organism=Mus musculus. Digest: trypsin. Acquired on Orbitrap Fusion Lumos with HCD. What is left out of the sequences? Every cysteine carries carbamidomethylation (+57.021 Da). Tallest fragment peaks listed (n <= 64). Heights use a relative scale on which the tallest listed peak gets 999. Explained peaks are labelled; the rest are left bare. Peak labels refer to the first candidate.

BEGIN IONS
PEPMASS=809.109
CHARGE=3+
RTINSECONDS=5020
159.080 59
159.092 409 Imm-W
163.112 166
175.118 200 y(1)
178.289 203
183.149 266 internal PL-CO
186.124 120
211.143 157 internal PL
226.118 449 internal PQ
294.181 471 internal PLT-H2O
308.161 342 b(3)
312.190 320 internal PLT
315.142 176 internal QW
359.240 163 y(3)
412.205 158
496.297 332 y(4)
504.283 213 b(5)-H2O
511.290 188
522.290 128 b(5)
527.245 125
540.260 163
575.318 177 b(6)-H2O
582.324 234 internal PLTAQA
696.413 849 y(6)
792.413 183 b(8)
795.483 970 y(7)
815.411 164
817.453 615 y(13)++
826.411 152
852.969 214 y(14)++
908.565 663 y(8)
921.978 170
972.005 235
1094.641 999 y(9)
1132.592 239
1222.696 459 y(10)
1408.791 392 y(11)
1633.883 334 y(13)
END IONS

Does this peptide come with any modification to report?
Yes. Present: cyclisation to pyroglutamate on the N-terminus.

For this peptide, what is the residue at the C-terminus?
Residue: arginine (R).

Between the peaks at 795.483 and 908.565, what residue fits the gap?
A gap of 113.082 fits leucine or isoleucine (L/I), residue mass 113.084.

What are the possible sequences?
{"(pyro)-QVPLTAQAPQWQWLVSIHAIR": "firm, 99%"}